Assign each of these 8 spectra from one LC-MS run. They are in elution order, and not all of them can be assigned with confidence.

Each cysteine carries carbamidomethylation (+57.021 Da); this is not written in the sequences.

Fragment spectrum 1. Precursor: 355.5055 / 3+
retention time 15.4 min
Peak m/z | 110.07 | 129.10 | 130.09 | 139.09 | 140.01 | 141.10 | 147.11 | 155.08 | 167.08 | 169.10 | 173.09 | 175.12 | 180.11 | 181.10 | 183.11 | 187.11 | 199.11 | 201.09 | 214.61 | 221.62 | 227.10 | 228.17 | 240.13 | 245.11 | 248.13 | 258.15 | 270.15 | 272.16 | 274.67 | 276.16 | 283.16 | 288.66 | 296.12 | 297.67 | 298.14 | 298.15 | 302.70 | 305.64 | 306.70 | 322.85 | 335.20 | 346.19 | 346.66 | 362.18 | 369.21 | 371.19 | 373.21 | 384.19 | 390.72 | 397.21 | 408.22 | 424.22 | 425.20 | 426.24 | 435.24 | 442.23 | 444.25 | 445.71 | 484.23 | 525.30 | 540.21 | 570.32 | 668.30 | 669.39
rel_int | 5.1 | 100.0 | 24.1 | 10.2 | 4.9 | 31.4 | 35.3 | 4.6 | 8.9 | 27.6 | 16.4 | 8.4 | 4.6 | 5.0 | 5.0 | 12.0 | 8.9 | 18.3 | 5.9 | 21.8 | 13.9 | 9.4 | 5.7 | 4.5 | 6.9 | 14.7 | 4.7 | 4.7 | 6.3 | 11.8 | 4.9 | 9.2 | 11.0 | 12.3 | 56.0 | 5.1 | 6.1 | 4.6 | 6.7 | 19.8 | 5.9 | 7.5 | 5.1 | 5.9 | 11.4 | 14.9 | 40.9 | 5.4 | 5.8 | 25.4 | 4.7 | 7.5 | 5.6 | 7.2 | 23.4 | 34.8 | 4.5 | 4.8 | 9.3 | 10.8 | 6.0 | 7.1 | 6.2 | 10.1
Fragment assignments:
- y1-H2O+, 129.10
- y1-NH3+, 130.09
- a2+, 141.10
- y1+, 147.11
- b2+, 169.10
- AE-CO internal, 173.09
- y3++, 187.11
- PE-CO internal, 199.11
- AE internal, 201.09
- y4-H3PO4++, 221.62
- PE internal, 227.10
- VK internal, 228.17
- y2-H2O+, 258.15
- a3+, 270.15
- y2+, 276.16
- b6-H3PO4++, 297.67
- b3+, 298.14
- precursor-H3PO4+++, 322.85
- y6-H3PO4++, 335.20
- b7-H3PO4++, 346.19
- b6++, 346.66
- a4+, 369.21
- y3+, 373.21
- y6++, 384.19
- b4+, 397.21
- y8-H3PO4++, 435.24
- y4-H3PO4+, 442.23
- y8++, 484.23
- b5+, 525.30
- y4+, 540.21
- y5-H3PO4+, 570.32
- y5+, 668.30
- y6-H3PO4+, 669.39
Peptide: PAEVKS(ph)PEK
Certainty: 99%
Calculated mass: 1063.4951 Da; Error: -0.4 ppm; Neutral mass: 1063.495 Da

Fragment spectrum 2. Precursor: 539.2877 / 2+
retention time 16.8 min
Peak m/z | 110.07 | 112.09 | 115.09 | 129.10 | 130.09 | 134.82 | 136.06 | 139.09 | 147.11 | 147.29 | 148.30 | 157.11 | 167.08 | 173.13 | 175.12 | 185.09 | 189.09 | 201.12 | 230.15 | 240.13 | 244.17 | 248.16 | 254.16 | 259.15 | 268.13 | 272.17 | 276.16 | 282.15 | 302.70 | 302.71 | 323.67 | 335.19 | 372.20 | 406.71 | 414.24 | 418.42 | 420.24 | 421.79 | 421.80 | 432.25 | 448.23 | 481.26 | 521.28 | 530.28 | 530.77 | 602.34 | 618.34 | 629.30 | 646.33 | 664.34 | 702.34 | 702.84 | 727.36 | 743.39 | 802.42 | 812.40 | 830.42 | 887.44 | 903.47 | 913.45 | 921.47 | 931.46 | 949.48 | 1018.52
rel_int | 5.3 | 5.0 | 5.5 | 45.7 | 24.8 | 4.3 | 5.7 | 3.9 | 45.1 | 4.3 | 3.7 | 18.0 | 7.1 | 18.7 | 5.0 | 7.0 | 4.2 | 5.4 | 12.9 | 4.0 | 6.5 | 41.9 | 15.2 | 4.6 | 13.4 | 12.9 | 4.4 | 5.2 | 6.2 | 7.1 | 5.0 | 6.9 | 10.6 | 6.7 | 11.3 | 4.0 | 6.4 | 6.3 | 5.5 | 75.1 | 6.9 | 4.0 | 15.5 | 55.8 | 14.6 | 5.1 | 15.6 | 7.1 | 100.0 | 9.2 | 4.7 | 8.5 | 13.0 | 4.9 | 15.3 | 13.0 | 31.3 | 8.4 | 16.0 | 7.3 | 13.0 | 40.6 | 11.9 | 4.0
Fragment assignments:
- imm. R-NH3, 112.09
- y1-H2O+, 129.10
- y1-NH3+, 130.09
- PS(-h2o)-CO internal, 139.09
- y1+, 147.11
- PS(-h2o) internal, 167.08
- PS internal, 185.09
- ST internal, 189.09
- y2-H2O+, 230.15
- y2+, 248.16
- b2+, 254.16
- b5++, 259.15
- b6++, 323.67
- y3+, 335.19
- b7++, 372.20
- b8-H2O++, 406.71
- y4-H2O+, 414.24
- b4+, 420.24
- y4+, 432.25
- precursor-H2O++, 530.28
- precursor-NH3++, 530.77
- a6+, 618.34
- b6-NH3+, 629.30
- b6+, 646.33
- y7+, 727.36
- b7+, 743.39
- a8+, 802.42
- b8-H2O+, 812.40
- b8+, 830.42
- a9+, 903.47
- b9-H2O+, 913.45
- y9+, 921.47
- b9+, 931.46
Peptide: RPPS(-h2o)PEPSTK
Certainty: 85%
Calculated mass: 1076.5615 Da; Error: -0.6 ppm; Neutral mass: 1076.561 Da

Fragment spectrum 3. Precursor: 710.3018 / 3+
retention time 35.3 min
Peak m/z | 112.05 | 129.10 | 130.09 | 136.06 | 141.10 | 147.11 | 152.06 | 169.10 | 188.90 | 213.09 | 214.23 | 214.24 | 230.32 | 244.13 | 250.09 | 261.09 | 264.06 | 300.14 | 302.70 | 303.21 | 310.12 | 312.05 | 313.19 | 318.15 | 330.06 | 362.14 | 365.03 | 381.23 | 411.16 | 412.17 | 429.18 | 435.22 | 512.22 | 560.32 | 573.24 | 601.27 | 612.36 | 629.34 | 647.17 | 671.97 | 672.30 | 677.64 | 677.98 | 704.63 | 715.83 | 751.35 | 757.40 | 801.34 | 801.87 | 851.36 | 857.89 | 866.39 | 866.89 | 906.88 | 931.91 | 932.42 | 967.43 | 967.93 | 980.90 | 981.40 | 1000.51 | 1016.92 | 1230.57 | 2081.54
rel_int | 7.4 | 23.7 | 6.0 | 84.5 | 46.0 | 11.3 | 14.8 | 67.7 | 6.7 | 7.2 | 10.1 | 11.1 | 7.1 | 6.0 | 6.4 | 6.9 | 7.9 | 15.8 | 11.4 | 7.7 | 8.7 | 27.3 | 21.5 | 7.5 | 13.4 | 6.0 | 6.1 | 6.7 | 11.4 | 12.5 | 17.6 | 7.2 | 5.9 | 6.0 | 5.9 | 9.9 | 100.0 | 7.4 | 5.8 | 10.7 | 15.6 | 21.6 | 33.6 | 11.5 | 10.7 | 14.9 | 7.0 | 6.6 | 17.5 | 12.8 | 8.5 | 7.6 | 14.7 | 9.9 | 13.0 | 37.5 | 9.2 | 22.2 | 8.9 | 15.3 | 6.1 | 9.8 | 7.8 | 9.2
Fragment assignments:
- y1-H2O+, 129.10
- y1-NH3+, 130.09
- a2+, 141.10
- y1+, 147.11
- b2+, 169.10
- TAA internal, 244.13
- b3+, 300.14
- y2+, 303.21
- MET internal, 362.14
- b4+, 429.18
- b5-H2O+, 512.22
- y4+, 560.32
- b6+, 601.27
- y5-H3PO4+, 629.34
- b7+, 672.30
- precursor-H3PO4+++, 677.64
- precursor-H3PO4+++ 13C, 677.98
- precursor-NH3+++, 704.63
- y12-H3PO4++, 715.83
- y13-H3PO4++, 751.35
- y6-H3PO4+, 757.40
- b8+, 801.34
- y14-H3PO4++, 801.87
- y15-H3PO4++, 866.39
- y15-H3PO4++ 13C, 866.89
- y16-H3PO4++, 931.91
- y17-H3PO4++, 967.43
- y16++, 980.90
- y16++ 13C, 981.40
- y10-H3PO4+, 1230.57
Peptide: PAMETAAEENTEQS(ph)QERK
Certainty: 99%
Calculated mass: 2127.8780 Da; Error: +2.6 ppm; Neutral mass: 2127.884 Da

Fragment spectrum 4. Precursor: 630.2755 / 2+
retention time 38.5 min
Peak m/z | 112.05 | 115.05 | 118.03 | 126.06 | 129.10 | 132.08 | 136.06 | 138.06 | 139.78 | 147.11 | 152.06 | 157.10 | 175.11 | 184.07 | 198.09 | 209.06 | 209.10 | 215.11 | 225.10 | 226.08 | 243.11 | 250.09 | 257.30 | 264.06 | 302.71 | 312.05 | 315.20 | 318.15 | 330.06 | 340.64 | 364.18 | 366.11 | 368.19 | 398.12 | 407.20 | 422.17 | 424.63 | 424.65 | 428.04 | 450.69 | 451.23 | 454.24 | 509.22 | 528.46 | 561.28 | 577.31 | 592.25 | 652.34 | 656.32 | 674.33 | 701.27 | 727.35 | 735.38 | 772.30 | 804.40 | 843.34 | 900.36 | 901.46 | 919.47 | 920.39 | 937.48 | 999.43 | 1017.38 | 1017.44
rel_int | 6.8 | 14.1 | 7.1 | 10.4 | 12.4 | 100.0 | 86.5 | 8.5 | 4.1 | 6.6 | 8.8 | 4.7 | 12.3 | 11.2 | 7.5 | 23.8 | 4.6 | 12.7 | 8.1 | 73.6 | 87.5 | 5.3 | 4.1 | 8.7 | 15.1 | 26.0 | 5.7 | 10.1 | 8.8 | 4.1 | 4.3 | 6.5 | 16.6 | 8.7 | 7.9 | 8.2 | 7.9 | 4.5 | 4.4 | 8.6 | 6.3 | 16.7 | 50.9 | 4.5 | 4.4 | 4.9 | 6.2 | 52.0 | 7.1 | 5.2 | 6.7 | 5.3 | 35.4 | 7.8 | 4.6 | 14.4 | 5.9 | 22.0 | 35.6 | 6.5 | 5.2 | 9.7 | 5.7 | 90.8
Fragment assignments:
- y2-H2O+, 157.10
- y2+, 175.11
- HA internal, 209.10
- a2+, 215.11
- b2-H2O+, 225.10
- b2-NH3+, 226.08
- b2+, 243.11
- PST(ph) internal, 366.11
- y8-H3PO4++, 368.19
- PTHA internal, 407.20
- y5+, 454.24
- y10++, 509.22
- y7+, 652.34
- PST(ph)PTH internal, 701.27
- y8-H3PO4+, 735.38
- y10-H3PO4+, 919.47
- y9+, 920.39
- y10-H2O+, 999.43
- y10+, 1017.44
Peptide: NQPST(ph)PTHAAGV
Certainty: 80%
Neutral mass: 1258.536 Da

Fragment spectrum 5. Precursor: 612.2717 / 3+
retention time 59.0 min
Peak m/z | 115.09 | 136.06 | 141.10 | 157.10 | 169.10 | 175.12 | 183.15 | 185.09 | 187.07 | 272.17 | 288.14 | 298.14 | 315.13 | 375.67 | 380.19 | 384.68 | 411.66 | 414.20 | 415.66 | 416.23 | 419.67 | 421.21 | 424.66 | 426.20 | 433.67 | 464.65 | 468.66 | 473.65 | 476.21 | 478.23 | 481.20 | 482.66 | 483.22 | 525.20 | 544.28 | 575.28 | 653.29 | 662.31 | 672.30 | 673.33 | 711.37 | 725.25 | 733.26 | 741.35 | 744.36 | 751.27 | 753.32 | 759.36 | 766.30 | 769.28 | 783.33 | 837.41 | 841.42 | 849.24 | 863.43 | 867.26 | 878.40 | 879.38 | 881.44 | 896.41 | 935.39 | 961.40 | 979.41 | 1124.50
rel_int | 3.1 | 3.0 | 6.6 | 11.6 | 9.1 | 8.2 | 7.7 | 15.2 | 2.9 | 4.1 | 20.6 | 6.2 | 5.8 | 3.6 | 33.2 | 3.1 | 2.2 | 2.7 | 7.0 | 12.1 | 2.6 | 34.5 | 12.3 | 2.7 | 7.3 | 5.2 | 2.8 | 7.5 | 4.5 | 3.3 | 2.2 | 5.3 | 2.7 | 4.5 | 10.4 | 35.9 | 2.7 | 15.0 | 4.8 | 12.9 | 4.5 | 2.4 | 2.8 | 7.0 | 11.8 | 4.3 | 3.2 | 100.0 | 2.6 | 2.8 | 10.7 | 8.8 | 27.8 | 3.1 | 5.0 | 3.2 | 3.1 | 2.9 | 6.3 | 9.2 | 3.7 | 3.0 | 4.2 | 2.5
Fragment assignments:
- y1+, 175.12
- b2+, 187.07
- y2+, 272.17
- PAE internal, 298.14
- b3+, 315.13
- b4+, 414.20
- y4+, 416.23
- y8++, 421.21
- PAEQ internal, 426.20
- b5-H3PO4+, 483.22
- y5+, 544.28
- y6+, 673.33
- y7+, 744.36
- b8-H3PO4+, 783.33
- y8+, 841.42
- b9-H3PO4+, 896.41
Peptide: GEQVS(ph)QN(deam)GLPAEQGSPR
Certainty: 85%
Calculated mass: 1833.7894 Da; Error: +2.1 ppm; Neutral mass: 1833.793 Da

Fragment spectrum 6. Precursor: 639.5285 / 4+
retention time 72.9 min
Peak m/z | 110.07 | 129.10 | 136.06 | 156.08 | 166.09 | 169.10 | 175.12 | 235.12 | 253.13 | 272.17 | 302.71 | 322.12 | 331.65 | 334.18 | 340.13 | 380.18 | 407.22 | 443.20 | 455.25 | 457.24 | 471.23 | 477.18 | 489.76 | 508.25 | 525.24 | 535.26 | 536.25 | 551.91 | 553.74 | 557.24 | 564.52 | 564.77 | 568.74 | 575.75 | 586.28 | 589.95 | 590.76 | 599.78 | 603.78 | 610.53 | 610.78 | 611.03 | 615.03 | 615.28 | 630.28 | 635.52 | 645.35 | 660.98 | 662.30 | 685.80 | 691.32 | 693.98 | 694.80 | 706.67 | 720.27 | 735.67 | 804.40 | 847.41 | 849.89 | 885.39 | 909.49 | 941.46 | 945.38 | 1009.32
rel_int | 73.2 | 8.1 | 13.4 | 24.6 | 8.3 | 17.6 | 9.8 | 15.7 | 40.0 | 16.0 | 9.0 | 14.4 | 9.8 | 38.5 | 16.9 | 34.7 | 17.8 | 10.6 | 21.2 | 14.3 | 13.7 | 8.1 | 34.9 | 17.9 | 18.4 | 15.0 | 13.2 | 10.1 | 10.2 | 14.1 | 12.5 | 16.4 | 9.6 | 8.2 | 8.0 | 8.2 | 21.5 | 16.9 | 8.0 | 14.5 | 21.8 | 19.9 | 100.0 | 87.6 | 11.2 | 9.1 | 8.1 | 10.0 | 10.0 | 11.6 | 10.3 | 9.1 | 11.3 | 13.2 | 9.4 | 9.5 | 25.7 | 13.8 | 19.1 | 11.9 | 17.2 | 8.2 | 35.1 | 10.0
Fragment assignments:
- imm. H, 110.07
- y1+, 156.08
- y2-H2O+, 235.12
- y2+, 253.13
- b3-H2O+, 322.12
- y6++, 331.65
- b3+, 340.13
- y7++, 380.18
- y9-H3PO4++, 443.20
- b8++, 471.23
- b4+, 477.18
- LHQE internal, 508.25
- y5+, 525.24
- b9++, 535.26
- y11-H3PO4++, 536.25
- b10++, 599.78
- precursor-H3PO4++++, 615.03
- precursor-H3PO4++++ 13C, 615.28
- y13-H3PO4++, 630.28
- y6+, 662.30
- b6+, 691.32
- y14-H3PO4++, 694.80
- b7+, 804.40
- b16-H3PO4++, 849.89
- y9-H3PO4+, 885.39
- b8+, 941.46
Peptide: DSHHTLLHQEGMSVGS(ph)PHGSQPH
Certainty: 95%
Calculated mass: 2554.0809 Da; Error: +1.6 ppm; Neutral mass: 2554.085 Da

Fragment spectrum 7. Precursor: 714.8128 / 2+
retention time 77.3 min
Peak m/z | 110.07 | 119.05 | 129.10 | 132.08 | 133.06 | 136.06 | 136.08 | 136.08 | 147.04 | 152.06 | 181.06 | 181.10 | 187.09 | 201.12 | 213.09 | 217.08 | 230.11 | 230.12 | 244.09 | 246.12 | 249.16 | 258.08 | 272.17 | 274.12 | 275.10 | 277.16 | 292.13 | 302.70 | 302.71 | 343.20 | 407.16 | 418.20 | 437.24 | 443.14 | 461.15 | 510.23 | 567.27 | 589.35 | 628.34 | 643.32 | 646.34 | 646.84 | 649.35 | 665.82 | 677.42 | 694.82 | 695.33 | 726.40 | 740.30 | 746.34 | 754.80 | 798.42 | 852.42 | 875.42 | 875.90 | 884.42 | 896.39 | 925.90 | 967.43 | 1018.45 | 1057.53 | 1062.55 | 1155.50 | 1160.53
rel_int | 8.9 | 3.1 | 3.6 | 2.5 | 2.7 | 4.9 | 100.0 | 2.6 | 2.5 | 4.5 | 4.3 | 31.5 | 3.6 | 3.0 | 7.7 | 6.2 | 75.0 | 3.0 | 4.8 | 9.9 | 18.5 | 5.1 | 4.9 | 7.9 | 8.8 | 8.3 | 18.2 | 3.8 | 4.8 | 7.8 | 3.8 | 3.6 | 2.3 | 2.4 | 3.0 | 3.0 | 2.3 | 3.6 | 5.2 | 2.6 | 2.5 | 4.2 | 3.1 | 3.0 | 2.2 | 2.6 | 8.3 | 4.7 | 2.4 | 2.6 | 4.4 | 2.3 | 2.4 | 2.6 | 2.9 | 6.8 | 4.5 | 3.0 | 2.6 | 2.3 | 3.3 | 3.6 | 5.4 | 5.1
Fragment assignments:
- a2+, 246.12
- b2+, 274.12
- y4+, 418.20
- y6+, 628.34
- precursor-H3PO4++, 665.82
- y8-H3PO4+, 798.42
- y8+, 896.39
- y9+, 967.43
- y11-H3PO4+, 1057.53
- y11+, 1155.50
Peptide: SWSTATS(ph)PLGGER
Certainty: 50%
Also possible: SWSTAT(ph)SPLGGER (20%)
Positional isomers that this scan does not fully resolve.
Neutral mass: 1427.611 Da

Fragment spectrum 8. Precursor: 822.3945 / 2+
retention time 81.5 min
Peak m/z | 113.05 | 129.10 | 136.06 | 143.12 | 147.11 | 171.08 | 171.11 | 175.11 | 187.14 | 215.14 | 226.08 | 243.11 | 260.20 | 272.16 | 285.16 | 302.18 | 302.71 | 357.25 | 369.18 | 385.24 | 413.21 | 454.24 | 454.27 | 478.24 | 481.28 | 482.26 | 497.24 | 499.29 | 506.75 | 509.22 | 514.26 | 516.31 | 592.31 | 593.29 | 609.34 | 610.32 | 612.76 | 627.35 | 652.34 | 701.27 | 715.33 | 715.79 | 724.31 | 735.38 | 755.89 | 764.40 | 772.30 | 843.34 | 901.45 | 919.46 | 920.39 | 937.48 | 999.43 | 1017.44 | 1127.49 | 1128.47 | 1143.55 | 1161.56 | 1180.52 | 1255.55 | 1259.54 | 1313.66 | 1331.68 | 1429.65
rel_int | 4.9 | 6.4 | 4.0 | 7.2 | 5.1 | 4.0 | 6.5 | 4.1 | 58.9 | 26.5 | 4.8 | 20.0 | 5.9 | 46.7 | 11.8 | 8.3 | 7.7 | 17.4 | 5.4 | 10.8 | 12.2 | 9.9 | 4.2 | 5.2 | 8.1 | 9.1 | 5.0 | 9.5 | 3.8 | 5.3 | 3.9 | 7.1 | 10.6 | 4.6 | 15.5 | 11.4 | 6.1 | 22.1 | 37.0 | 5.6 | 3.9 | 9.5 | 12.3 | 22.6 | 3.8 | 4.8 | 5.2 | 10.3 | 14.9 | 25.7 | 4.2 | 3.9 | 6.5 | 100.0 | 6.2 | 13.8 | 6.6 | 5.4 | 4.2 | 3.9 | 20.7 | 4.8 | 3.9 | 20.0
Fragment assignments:
- IG-CO internal, 143.12
- IG internal, 171.11
- y2+, 175.11
- a2+, 187.14
- b2+, 215.14
- NQ internal, 243.11
- b3+, 272.16
- GLN internal, 285.16
- a4+, 357.25
- b4+, 385.24
- GLNQ internal, 413.21
- y5+, 454.24
- PTHAA internal, 478.24
- b5-H2O+, 481.28
- b5-NH3+, 482.26
- b5+, 499.29
- y10++, 509.22
- b6-H2O+, 609.34
- b6-NH3+, 610.32
- b6+, 627.35
- y7+, 652.34
- PST(ph)PTH internal, 701.27
- y14++, 715.33
- y8-H3PO4+, 735.38
- y10-H3PO4+, 919.46
- y9+, 920.39
- y10-H2O+, 999.43
- y10+, 1017.44
- y11-H2O+, 1127.49
- y11-NH3+, 1128.47
- y12-H3PO4+, 1161.56
- y12+, 1259.54
- y14-H3PO4+, 1331.68
- y14+, 1429.65
Peptide: TIGLNQPST(ph)PTHAAGV
Certainty: 95%
Calculated mass: 1642.7716 Da; Error: +1.7 ppm; Neutral mass: 1642.774 Da

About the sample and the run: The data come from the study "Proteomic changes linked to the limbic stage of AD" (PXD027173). The analysed material came from Homo sapiens. Postmortem brain regions affected in the limbic stage of Alzheimer's disease (Braak III-IV) were compared with control brains by global proteomics, acetylation stoichiometry and phosphoproteomics. The regions are total hippocampus, CA1, entorhinal cortex and perirhinal cortex. Only 7 runs are deposited here, all from Alzheimer's disease tissue, mostly phosphoproteome runs. Recorded for this sample: material: brain tissue, hippocampal formation; clinical group: Alzheimer's disease (Braak stage III-IV); extract: Fe(III)-IMAC phosphopeptide enrichment. Protease for the digest: trypsin. Instrument = Q Exactive HF; fragmentation = HCD.